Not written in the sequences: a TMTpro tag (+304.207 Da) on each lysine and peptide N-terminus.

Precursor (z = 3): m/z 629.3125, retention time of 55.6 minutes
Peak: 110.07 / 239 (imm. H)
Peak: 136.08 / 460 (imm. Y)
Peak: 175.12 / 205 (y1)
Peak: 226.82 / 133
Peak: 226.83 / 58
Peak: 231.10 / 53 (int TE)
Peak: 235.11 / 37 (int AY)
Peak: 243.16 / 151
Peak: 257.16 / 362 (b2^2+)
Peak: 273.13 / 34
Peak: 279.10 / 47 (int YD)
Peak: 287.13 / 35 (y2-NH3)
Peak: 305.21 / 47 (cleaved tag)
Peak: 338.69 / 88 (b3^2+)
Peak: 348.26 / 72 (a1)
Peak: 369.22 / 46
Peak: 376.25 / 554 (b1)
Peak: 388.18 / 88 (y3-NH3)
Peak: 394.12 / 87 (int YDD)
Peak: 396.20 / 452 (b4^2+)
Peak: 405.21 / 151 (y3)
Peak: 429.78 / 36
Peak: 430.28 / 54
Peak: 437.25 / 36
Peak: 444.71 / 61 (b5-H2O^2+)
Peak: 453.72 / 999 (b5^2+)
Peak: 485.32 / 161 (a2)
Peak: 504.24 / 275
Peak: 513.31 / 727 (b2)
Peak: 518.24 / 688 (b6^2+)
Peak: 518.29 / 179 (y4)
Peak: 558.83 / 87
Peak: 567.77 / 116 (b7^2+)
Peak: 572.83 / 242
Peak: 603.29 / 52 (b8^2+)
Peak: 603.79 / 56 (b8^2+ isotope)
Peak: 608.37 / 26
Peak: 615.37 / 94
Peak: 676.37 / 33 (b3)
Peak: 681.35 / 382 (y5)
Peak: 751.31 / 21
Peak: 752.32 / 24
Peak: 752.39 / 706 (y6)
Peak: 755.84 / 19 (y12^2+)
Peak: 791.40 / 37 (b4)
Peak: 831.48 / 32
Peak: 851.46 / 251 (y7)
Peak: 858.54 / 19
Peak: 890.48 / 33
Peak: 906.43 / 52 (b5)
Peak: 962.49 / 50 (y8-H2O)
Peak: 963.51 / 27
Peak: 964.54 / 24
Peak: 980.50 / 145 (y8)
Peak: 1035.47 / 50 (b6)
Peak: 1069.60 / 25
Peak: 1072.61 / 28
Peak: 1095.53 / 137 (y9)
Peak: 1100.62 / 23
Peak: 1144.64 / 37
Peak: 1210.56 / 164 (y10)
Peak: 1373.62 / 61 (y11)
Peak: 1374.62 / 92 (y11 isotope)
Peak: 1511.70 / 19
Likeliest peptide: AHYDDEVAYITER - almost certain
Modified residues: only the fixed ones; Precursor mass error: -1.2 ppm; Intensity explained: 84%; Bond coverage: 11 of 12; Neutral mass: 1884.916 Da; Order not shown by the fragments: T11-E12

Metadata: Peptides were generated by digestion with trypsin. The instrument in this experiment was Orbitrap Fusion Lumos.